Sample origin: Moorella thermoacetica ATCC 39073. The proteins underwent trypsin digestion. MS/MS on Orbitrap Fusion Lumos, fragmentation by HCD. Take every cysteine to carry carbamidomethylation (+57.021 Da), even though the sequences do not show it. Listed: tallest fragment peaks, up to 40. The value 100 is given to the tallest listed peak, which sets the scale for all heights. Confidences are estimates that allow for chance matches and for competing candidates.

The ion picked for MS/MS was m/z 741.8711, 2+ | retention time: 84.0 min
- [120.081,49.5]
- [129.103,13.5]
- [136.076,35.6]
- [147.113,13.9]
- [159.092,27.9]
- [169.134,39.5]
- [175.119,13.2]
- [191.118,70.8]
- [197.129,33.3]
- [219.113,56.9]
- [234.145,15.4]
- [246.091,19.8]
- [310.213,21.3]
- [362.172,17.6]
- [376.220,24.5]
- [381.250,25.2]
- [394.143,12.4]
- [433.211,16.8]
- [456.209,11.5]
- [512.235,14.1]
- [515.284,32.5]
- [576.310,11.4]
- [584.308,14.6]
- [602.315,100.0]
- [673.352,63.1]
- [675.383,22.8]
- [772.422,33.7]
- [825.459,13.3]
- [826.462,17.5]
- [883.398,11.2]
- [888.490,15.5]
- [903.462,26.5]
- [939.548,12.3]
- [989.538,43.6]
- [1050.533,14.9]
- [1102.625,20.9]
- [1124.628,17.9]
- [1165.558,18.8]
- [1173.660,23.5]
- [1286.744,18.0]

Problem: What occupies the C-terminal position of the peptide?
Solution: K (lysine).

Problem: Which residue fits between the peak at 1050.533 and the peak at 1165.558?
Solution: Peak-to-peak difference 115.025; matches aspartate (D), residue mass 115.027.

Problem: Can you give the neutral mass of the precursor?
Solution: That works out to 1481.728 Da: (m/z − 1.00728) × 2.

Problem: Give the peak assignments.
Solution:
* 147.113 = y_1 +K
* 376.220 = y_3 +TQ
* 602.315 = y_5 +PE
* 673.352 = y_6 +A
* 772.422 = y_7 +V
* 903.462 = y_8 +M
* 1050.533 = y_9 +F
* 1165.558 = y_10 +D
* 219.113 = b_2 +AF
* 433.211 = b_4 +VD
* 129.103 = y_1-H2O
* 584.308 = y_5-H2O
* 191.118 = a_2
* 362.172 = int. FVD
* 394.143 = int. DFM
* 456.209 = int. PETQ
* 120.081 = imm(F)

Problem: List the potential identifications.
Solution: AFVDFMVAPETQK
Certainty: confident

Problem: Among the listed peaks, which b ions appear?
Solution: b2 and b4.